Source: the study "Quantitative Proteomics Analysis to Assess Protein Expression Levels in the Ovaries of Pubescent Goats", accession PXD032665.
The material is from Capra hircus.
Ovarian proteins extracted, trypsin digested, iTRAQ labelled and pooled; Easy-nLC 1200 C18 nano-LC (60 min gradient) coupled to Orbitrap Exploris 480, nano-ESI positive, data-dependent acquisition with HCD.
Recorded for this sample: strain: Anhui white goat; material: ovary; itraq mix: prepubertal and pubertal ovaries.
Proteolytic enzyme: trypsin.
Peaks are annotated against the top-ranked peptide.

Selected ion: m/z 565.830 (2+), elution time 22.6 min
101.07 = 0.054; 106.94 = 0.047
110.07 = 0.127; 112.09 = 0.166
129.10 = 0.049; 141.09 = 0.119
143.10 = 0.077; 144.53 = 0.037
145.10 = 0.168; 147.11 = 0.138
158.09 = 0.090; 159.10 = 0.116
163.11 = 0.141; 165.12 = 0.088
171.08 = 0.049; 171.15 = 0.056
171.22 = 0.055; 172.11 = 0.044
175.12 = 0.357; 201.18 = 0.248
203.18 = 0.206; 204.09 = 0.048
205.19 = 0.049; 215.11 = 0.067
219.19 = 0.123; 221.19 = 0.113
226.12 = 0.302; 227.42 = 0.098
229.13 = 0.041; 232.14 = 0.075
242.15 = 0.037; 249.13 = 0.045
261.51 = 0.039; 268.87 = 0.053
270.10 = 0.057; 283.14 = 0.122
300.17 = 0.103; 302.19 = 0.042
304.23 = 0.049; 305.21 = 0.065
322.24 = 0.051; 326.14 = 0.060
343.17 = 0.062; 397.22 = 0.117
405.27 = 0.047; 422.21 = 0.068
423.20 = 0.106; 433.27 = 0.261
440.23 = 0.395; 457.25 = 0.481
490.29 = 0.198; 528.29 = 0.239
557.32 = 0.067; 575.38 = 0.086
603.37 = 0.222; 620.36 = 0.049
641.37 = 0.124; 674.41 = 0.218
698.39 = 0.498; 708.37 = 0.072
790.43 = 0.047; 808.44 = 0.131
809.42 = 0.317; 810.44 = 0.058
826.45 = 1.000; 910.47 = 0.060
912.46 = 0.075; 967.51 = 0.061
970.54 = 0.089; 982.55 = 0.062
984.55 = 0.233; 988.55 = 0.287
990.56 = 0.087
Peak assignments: 175.12 y1 +R | 457.25 y4 +PAN | 229.13 y4++ | 528.29 y5 +A | 641.37 y6 +L | 698.39 y7 +G | 433.27 b1 +[iTRAQ8plex]-Q | 490.29 b2 +G | 603.37 b3 +L | 674.41 b4 +A | 158.09 y1-NH3 | 343.17 y3-NH3 | 440.23 y4-NH3 | 405.27 a1 | 575.38 a3 | 557.32 p-NH3++ | 242.15 GLA internal | 283.14 PAN internal | 101.07 Q immonium | 112.09 R-NH3 immonium
Candidate sequences: {"[iTRAQ8plex]-QGLAPANR": "95%"}
Modified residues: an iTRAQ 8-plex tag on the N-terminus
Molecular formula: C41[13C]7H83N16[15N]O14
Share of listed intensity explained: 38%
Observed mass: 1129.645 Da